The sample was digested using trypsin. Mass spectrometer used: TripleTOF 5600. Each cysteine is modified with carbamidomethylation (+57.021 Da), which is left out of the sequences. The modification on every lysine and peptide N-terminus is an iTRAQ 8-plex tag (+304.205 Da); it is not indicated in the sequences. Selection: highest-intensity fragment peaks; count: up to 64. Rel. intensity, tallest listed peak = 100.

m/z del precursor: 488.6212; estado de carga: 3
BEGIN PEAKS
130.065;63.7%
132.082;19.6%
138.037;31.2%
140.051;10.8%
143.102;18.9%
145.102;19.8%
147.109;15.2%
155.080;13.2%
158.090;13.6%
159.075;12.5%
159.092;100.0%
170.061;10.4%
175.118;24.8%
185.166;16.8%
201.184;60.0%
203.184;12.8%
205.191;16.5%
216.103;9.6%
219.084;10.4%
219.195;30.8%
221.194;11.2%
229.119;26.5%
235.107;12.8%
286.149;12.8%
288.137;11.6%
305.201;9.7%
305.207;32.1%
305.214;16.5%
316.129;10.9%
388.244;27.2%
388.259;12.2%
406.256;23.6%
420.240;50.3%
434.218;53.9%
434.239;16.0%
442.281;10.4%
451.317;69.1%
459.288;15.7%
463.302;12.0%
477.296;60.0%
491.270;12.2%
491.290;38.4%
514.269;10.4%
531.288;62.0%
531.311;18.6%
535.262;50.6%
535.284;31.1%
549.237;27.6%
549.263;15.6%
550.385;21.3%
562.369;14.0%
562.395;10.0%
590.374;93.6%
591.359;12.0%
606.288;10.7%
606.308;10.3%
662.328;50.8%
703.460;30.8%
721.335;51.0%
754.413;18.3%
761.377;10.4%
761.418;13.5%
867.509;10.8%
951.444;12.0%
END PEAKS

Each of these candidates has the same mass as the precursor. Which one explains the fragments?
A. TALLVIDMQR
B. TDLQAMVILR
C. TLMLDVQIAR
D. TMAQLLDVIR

A, which is TALLVIDMQR. Matched b and y ions stand at 8 for A, 2 for B, 2 for C and 2 for D.

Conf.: 99%
Labelled peaks: y1 at 175.118 | y3 at 434.218 | y4 at 549.237 | y5 at 662.328 | y6 at 761.377 | b1 at 406.256 | b2 at 477.296 | b3 at 590.374 | b4 at 703.460 | y1-NH3 at 158.090 | y2-NH3 at 286.149 | b2-H2O at 459.288 | a3 at 562.395